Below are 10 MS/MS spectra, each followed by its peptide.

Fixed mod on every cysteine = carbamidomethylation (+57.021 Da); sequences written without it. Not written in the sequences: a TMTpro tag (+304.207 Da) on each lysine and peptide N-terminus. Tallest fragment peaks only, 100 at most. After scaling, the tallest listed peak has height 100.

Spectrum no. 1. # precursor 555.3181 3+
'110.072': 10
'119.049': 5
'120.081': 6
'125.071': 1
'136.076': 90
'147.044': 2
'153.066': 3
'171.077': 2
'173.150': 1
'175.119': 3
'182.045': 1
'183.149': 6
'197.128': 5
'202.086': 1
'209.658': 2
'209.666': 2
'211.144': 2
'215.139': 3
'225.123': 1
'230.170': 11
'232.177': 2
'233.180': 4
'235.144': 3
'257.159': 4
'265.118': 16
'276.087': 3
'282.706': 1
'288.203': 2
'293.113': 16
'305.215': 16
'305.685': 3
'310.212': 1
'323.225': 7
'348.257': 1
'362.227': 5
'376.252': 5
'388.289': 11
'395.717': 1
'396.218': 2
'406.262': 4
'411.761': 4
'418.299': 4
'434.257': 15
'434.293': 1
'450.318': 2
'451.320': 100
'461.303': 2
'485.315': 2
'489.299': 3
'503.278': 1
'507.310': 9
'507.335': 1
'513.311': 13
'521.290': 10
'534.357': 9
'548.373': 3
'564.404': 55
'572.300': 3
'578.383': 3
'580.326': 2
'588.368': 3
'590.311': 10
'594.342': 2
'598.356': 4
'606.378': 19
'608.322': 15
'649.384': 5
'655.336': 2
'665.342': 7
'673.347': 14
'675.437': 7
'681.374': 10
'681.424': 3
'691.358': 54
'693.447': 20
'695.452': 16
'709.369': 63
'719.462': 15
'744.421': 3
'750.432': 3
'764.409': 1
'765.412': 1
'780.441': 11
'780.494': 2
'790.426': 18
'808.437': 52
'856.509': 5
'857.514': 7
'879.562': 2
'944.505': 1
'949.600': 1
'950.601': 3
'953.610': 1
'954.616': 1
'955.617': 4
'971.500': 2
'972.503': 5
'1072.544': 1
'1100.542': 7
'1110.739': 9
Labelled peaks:
y1	451.320
y2	564.404
y2++	282.706
y3	693.447
y4	856.509
b1	434.257
b2	521.290
b3	608.322
b4	709.369
b5	808.437
b6	971.500
b7	1100.542
y1-NH3	434.293
y3-H2O	675.437
b2-H2O	503.278
b3-H2O	590.311
b4-H2O	691.358
b5-H2O	790.426
a1	406.262
a3	580.326
a4	681.374
a5	780.441
a7	1072.544
internal YE-CO	265.118
internal YE	293.113
imm(Y)	136.076
intact tag	305.215
Interpretation: ESSTVYELK
Estimated confidence: 99%
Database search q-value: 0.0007 | Protein match: Elongin-B (ELOB, A0A9F2NHE2) | Observed mass: 1662.932 Da

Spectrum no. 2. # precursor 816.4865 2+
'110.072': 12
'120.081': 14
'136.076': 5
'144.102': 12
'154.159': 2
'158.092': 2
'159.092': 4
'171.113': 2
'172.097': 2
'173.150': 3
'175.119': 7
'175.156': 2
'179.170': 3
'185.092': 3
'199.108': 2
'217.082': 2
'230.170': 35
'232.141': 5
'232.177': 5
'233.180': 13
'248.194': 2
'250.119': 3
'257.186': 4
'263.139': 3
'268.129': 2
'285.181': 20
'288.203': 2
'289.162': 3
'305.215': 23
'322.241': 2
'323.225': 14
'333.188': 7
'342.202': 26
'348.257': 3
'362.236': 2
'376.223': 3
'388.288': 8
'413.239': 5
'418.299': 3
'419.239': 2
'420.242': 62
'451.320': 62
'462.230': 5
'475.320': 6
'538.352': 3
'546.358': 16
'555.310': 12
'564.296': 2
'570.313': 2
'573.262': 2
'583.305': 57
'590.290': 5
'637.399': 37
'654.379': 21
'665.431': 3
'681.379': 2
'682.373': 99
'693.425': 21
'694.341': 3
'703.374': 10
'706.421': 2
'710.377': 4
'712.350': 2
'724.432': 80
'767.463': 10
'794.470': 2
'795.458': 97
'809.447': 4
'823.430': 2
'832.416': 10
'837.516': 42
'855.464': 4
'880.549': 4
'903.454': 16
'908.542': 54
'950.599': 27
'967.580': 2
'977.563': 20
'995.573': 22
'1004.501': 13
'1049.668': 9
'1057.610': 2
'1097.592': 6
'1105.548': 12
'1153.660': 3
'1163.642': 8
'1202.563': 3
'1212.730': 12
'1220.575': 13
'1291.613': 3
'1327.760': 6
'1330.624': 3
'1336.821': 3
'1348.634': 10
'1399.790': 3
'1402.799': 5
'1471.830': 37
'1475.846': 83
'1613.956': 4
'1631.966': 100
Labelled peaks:
y1	451.320
y2	637.399
y3	724.432
y4	837.516
y5	950.599
y6	1049.668
y7	1212.730
b1	420.242
b2	583.305
b3	682.373
b4	795.458
b5	908.542
b6	995.573
y3-H2O	706.421
b6-H2O	977.563
b7-H2O	1163.642
a2	555.310
a3	654.379
a4	767.463
a5	880.549
a6	967.580
parent	1631.966
internal YV	263.139
internal YVI	376.223
imm(Y)	136.076
imm(W)	159.092
intact tag	305.215
Interpretation: DYVIISWK
Estimated confidence: 99%
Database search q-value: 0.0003 | Protein match: Myomesin-1-like (LOC103061972, A0A9F2QWU4) | Observed mass: 1630.958 Da

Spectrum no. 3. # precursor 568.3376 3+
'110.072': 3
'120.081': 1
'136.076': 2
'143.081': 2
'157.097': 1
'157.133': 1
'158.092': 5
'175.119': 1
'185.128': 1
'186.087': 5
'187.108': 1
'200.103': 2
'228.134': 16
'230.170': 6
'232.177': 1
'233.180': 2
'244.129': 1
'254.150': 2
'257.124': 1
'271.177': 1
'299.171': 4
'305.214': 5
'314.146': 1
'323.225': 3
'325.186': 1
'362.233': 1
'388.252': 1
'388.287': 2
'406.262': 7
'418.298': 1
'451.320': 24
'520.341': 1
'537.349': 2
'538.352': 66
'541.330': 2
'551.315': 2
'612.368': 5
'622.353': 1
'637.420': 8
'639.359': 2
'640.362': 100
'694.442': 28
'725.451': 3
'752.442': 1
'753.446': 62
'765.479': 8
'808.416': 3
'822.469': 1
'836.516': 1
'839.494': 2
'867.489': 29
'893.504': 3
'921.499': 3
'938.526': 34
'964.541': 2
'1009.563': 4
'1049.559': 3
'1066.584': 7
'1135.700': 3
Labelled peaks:
y1	451.320
y2	538.352
y3	637.420
y4	694.442
y5	765.479
y6	836.516
b1	406.262
b3	640.362
b4	753.446
b5	867.489
b6	938.526
b7	1009.563
b8	1066.584
y2-H2O	520.341
b2-H2O	551.315
b3-H2O	622.353
b6-NH3	921.499
b8-NH3	1049.559
a2	541.330
a3	612.368
a4	725.451
a5	839.494
internal AA	143.081
internal GV	157.097
internal AL-CO	157.133
internal NA-CO	158.092
internal AL	185.128
internal NA	186.087
internal VS	187.108
internal AAG	200.103
internal LN	228.134
internal GVS	244.129
internal NAA	257.124
internal ALN	299.171
internal NAAG	314.146
imm(Y)	136.076
intact tag	305.214
Interpretation: TYALNAAGVSK
Estimated confidence: 99%
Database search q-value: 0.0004 | Protein match: Titin (TTN, A0A9F5I8Y1) | Observed mass: 1701.991 Da

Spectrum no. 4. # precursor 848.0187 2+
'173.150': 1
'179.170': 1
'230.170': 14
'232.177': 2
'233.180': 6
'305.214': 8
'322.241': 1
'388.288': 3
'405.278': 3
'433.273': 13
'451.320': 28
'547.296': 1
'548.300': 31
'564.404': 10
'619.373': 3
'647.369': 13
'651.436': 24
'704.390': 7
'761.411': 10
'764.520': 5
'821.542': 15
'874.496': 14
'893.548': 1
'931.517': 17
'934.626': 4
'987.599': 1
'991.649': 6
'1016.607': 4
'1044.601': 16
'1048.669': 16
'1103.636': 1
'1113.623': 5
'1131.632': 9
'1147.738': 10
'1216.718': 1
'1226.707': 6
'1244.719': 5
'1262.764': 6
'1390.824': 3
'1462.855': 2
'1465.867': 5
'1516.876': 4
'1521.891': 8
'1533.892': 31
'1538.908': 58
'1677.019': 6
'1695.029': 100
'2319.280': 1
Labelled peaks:
y1	451.320
y2	564.404
y3	651.436
y4	764.520
y5	821.542
y6	934.626
y7	991.649
y8	1048.669
y9	1147.738
y10	1262.764
b1	433.273
b2	548.300
b3	647.369
b4	704.390
b5	761.411
b6	874.496
b7	931.517
b8	1044.601
b9	1131.632
b10	1244.719
b9-H2O	1113.623
b10-H2O	1226.707
a1	405.278
a3	619.373
a8	1016.607
a9	1103.636
a10	1216.718
parent	1695.029
intact tag	305.214
Interpretation: QDVGGLGISIK
Estimated confidence: 99%
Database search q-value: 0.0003 | Protein match: Alpha-1-syntrophin (SNTA1, A0A9F2WJG2) | Observed mass: 1694.023 Da

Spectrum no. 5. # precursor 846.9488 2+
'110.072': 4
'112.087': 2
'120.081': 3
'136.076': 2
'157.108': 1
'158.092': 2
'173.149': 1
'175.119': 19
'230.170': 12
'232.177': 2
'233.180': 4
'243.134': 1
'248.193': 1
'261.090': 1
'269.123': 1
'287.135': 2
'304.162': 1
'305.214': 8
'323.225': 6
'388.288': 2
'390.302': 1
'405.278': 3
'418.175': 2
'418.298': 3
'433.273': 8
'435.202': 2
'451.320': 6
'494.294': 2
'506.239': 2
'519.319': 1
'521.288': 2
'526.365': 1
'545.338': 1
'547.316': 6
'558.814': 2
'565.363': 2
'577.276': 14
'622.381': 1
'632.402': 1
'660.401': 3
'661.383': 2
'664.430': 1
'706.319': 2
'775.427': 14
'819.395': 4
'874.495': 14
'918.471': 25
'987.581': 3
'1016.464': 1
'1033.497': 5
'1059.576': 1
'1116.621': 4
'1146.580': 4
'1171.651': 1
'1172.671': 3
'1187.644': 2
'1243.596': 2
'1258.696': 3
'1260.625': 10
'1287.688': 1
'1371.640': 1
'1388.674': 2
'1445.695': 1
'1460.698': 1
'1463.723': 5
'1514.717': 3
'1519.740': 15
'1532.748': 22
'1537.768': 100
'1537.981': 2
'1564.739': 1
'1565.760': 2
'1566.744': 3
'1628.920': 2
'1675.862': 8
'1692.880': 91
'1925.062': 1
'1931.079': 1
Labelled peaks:
y1	175.119
y2	304.162
y3	435.202
y4	506.239
y5	577.276
y6	706.319
y7	819.395
y8	918.471
y9	1033.497
y10	1146.580
y11	1260.625
b1	433.273
b2	547.316
b3	660.401
b4	775.427
b5	874.495
b6	987.581
b7	1116.621
b9	1258.696
y1-H2O	157.108
y1-NH3	158.092
y2-NH3	287.135
y3-NH3	418.175
y9-NH3	1016.464
y11-NH3	1243.596
a1	405.278
a2	519.319
a3	632.402
parent	1692.880
imm(R-NH3)	112.087
intact tag	305.214
Interpretation: QNLDVIEAAMER
Estimated confidence: 99%
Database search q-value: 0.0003 | Protein match: ATP-dependent Clp protease proteolytic subunit (CLPP, A0A9F2KUI3) | Observed mass: 1691.883 Da

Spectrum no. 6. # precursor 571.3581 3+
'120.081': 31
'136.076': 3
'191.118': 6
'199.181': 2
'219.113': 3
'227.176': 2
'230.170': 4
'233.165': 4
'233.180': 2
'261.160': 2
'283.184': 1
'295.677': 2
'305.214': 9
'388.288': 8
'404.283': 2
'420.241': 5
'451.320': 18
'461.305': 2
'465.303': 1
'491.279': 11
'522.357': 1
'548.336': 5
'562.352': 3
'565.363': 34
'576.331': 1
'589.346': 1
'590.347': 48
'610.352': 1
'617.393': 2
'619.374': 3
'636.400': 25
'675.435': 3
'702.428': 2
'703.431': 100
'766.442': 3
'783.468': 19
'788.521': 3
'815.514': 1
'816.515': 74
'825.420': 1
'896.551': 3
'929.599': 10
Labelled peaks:
y1	451.320
y2	565.363
y2++	283.184
y3	636.400
y4	783.468
y5	896.551
b1	420.241
b2	491.279
b3	590.347
b4	703.431
b5	816.515
b6	929.599
y2-NH3	548.336
y3-NH3	619.374
y4-NH3	766.442
a3	562.352
a4	675.435
a5	788.521
internal FA-CO	191.118
internal LL-CO	199.181
internal FA	219.113
internal LL	227.176
internal IF-CO	233.165
internal IF	261.160
imm(F)	120.081
intact tag	305.214
Interpretation: DAVLLIFANK
Estimated confidence: 99%
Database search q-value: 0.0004 | Protein match: ADP-ribosylation factor (ARF4, A0A9F2PMG4) | Observed mass: 1711.052 Da

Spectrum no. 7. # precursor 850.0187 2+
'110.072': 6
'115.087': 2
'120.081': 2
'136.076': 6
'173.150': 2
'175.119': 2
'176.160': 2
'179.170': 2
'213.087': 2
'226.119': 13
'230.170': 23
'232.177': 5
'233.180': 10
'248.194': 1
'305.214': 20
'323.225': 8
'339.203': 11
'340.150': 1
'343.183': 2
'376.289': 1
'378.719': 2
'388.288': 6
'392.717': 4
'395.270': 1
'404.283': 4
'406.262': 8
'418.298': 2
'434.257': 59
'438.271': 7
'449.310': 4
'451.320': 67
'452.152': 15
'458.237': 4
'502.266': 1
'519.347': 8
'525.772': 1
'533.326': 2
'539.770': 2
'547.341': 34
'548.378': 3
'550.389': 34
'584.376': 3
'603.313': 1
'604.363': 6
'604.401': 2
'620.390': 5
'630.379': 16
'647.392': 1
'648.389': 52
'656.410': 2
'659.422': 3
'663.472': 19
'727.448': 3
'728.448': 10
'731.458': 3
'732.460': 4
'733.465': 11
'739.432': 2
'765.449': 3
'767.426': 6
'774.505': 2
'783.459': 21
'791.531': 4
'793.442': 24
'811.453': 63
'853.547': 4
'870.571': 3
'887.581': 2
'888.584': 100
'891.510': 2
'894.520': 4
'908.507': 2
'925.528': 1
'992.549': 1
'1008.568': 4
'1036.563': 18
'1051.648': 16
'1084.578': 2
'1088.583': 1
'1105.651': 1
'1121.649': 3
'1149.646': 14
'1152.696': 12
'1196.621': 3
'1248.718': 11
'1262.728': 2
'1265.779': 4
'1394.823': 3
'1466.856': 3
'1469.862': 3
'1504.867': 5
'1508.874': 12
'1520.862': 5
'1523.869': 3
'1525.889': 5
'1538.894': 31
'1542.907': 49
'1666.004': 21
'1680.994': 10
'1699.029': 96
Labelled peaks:
y1	451.320
y2	550.389
y3	663.472
y4	791.531
y5	888.584
y6	1051.648
y7	1152.696
y8	1265.779
b1	434.257
b2	547.341
b3	648.389
b4	811.453
b5	908.507
b6	1036.563
b7	1149.646
b8	1248.718
y4-NH3	774.505
b3-H2O	630.379
b4-H2O	793.442
a1	406.262
a2	519.347
a3	620.390
a4	783.459
a6	1008.568
a7	1121.649
parent	1699.029
internal PQ	226.119
internal PQI	339.203
internal PQIV	438.271
internal YPQI	502.266
imm(Y)	136.076
intact tag	305.214
Interpretation: EITYPQIVK
Estimated confidence: 99%
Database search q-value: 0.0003 | Protein match: Rab proteins geranylgeranyltransferase component A (LOC103060048, A0A9F3QSL1) | Observed mass: 1698.023 Da

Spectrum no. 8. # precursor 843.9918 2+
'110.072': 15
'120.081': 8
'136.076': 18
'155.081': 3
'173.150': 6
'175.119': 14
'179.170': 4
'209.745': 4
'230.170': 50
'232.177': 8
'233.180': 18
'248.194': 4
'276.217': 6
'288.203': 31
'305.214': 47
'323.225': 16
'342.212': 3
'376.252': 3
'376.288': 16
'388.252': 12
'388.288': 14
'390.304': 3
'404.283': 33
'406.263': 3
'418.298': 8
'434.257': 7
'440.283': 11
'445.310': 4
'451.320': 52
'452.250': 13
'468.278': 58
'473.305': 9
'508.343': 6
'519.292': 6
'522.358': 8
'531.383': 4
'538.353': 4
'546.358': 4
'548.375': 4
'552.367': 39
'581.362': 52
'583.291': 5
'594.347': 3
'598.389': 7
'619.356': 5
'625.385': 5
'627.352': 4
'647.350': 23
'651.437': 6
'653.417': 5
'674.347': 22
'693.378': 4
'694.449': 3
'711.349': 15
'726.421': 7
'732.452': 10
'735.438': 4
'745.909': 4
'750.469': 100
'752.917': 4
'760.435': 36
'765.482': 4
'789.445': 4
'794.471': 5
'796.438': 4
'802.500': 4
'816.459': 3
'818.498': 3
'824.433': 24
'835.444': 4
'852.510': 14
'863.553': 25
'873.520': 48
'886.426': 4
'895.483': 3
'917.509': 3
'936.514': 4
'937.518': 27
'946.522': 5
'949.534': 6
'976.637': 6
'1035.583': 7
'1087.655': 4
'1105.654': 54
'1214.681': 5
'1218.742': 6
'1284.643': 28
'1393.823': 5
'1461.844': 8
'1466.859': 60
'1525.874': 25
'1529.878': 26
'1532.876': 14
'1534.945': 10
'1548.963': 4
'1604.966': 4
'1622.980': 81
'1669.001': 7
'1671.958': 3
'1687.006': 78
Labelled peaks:
y1	451.320
y2	552.367
y3	653.417
y4	750.469
y5	863.553
y6	976.637
b1	452.250
b2	583.291
b3	711.349
b4	824.433
b5	937.518
y4-H2O	732.452
b2-CH4SO	519.292
b3-CH4SO	647.350
b4-CH4SO	760.435
b5-CH4SO	873.520
a4	796.438
intact tag	305.214
Interpretation: M[+15.9949]MQILPTTK
Estimated confidence: 98%
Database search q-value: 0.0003 | Observed mass: 1685.969 Da

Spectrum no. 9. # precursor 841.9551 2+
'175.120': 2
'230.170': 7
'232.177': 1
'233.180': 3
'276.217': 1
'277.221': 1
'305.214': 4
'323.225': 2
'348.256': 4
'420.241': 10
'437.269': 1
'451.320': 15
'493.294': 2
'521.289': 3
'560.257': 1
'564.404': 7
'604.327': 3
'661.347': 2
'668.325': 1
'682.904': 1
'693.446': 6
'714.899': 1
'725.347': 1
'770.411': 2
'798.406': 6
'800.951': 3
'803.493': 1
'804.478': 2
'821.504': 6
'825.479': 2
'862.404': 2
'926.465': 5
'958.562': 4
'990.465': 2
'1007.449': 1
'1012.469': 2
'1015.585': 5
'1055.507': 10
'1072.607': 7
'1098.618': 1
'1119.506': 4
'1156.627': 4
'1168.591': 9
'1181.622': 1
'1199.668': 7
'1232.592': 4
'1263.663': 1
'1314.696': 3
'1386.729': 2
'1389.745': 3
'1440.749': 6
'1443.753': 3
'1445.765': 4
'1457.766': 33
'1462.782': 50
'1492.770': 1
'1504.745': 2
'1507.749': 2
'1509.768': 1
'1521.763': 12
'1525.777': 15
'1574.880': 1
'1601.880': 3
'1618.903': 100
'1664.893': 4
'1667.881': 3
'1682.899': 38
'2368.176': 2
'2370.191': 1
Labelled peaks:
y1	451.320
y2	564.404
y3	693.446
y4	821.504
y5	958.562
y6	1015.585
y8	1263.663
b1	420.241
b2	521.289
b3	668.325
b4	725.347
b5	862.404
b6	990.465
b7	1119.506
b7++	560.257
b8	1232.592
y4-H2O	803.493
y4-NH3	804.478
y7-CH4SO	1098.618
y8-CH4SO	1199.668
b3-CH4SO	604.327
b4-CH4SO	661.347
b5-CH4SO	798.406
b6-CH4SO	926.465
b7-CH4SO	1055.507
b8-CH4SO	1168.591
a2	493.294
parent	1682.899
intact tag	305.214
Interpretation: DTM[+15.9949]GHQEIK
Estimated confidence: 99%
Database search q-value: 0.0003 | Protein match: Xin actin-binding repeat-containing protein 2 (XIRP2, A0A9F2R0K0) | Observed mass: 1681.896 Da

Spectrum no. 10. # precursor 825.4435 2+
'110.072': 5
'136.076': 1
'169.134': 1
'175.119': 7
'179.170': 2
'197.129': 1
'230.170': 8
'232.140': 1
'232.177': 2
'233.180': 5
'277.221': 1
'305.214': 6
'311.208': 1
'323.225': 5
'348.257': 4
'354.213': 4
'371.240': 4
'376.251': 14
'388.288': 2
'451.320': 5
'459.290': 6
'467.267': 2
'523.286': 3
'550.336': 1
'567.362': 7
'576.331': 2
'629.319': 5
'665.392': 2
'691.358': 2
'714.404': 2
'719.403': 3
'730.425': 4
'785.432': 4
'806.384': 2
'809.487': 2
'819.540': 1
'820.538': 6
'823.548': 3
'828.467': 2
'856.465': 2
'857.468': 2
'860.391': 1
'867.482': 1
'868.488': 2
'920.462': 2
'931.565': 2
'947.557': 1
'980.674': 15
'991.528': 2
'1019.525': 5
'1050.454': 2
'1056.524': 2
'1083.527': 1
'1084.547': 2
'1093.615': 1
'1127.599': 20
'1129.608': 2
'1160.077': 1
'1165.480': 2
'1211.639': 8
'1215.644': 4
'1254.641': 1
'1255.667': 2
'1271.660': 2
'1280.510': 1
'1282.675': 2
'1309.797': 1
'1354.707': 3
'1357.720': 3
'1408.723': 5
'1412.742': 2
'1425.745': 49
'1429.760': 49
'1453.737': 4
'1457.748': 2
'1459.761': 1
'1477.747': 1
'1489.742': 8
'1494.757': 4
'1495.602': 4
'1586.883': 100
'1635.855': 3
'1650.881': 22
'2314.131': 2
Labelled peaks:
y1	175.119
y3	371.240
y5	567.362
y6	730.425
y7	867.482
y9	1127.599
b1	376.251
b2	523.286
b5	920.462
b6	1083.527
y3-NH3	354.213
y5-NH3	550.336
b2-CH4SO	459.290
b4-CH4SO	719.403
b5-CH4SO	856.465
b6-CH4SO	1019.525
b8-CH4SO	1215.644
b10-H2O	1457.748
a1	348.257
imm(H)	110.072
imm(Y)	136.076
intact tag	305.214
b5-CH4SO 13C	857.468
Interpretation: AM[+15.9949]PYHYPVPVR
Estimated confidence: 99%
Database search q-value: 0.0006 | Protein match: NADH dehydrogenase [ubiquinone] 1 alpha subcomplex subunit 3 (NDUFA3, A0A9F2R8A3) | Observed mass: 1648.872 Da

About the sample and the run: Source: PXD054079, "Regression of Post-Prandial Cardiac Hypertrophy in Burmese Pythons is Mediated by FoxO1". The material is from Python bivittatus. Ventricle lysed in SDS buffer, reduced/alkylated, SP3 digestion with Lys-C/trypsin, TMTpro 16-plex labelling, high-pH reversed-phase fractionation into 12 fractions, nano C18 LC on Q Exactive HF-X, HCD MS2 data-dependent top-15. The peptides come from proteins digested with trypsin. Instrument | Q Exactive HF-X. Where isotope peaks gave a fragment's charge, it was converted to its singly charged m/z.